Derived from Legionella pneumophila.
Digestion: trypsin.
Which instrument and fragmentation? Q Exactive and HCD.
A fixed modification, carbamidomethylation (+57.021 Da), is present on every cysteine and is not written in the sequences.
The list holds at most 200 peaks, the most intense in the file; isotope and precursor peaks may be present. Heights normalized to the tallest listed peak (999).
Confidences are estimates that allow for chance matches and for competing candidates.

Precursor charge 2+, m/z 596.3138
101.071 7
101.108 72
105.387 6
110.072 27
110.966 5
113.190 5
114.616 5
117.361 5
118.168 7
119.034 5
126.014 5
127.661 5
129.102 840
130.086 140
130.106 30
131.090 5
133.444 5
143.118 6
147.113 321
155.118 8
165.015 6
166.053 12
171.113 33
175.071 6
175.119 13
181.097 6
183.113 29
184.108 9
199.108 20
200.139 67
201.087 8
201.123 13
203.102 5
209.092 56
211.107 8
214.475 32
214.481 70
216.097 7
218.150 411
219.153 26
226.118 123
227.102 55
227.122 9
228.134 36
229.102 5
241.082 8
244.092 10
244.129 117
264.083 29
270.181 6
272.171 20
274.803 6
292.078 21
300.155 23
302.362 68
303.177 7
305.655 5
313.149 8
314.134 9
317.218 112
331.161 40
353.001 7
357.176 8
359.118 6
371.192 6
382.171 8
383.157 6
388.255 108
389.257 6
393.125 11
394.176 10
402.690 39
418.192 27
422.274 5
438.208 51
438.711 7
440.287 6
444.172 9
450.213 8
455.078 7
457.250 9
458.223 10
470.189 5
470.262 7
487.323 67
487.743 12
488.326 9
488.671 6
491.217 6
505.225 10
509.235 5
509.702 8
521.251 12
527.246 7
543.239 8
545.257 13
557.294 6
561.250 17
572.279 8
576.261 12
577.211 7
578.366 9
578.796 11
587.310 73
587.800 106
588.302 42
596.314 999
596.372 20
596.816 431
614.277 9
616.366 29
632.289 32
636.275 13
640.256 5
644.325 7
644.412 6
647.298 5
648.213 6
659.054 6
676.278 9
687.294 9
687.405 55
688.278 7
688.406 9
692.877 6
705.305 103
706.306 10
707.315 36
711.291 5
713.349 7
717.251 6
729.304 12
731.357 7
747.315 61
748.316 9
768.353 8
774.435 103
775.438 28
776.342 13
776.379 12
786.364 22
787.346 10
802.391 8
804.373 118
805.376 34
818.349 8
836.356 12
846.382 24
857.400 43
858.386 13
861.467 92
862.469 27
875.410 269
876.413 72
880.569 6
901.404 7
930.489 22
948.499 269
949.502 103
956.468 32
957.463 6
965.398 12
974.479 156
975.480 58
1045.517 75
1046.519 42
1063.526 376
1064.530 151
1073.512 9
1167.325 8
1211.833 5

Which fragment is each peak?
147.113 -> y1, 218.150 -> y2, 317.218 -> y3, 388.255 -> y4, 487.323 -> y5, 616.366 -> y6, 687.405 -> y7, 774.435 -> y8, 861.467 -> y9, 948.499 -> y10, 1063.526 -> y11, 244.129 -> b2, 331.161 -> b3, 418.192 -> b4, 505.225 -> b5, 576.261 -> b6, 705.305 -> b7, 804.373 -> b8, 402.690 -> b8²⁺, 875.410 -> b9, 438.208 -> b9²⁺, 974.479 -> b10, 487.743 -> b10²⁺, 1045.517 -> b11, 129.102 -> y1-H2O, 130.086 -> y1-NH3, 200.139 -> y2-H2O, 201.123 -> y2-NH3, 930.489 -> y10-H2O, 226.118 -> b2-H2O, 227.102 -> b2-NH3, 313.149 -> b3-H2O, 314.134 -> b3-NH3, 687.294 -> b7-H2O, 688.278 -> b7-NH3, 786.364 -> b8-H2O, 787.346 -> b8-NH3, 394.176 -> b8-NH3²⁺, 857.400 -> b9-H2O, 858.386 -> b9-NH3, 956.468 -> b10-H2O, 101.108 -> a1, 776.379 -> a8, 587.310 -> parent-H2O²⁺, 587.800 -> parent-NH3²⁺, 596.314 -> parent²⁺, 143.118 -> internal-VA-CO, 171.113 -> internal-VA, 175.071 -> internal-SS, 201.087 -> internal-AE, 270.181 -> internal-VAV, 300.155 -> internal-AEV, 371.192 -> internal-AEVA, 130.106 -> y1-H2O M+1, 131.090 -> y1-NH3 M+1, 219.153 -> y2 M+1, 227.122 -> b2-H2O M+1, 389.257 -> y4 M+1, 438.711 -> b9²⁺ M+1, 488.326 -> y5 M+1, 588.302 -> parent-NH3²⁺ M+1, 596.816 -> parent²⁺ M+1, 688.406 -> y7 M+1, 706.306 -> b7 M+1, 775.438 -> y8 M+1, 805.376 -> b8 M+1, 862.469 -> y9 M+1, 876.413 -> b9 M+1, 949.502 -> y10 M+1, 957.463 -> b10-H2O M+1, 975.480 -> b10 M+1, 1046.519 -> b11 M+1, 1064.530 -> y11 M+1

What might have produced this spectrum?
{"KDSSSAEVAVAK": "99%"}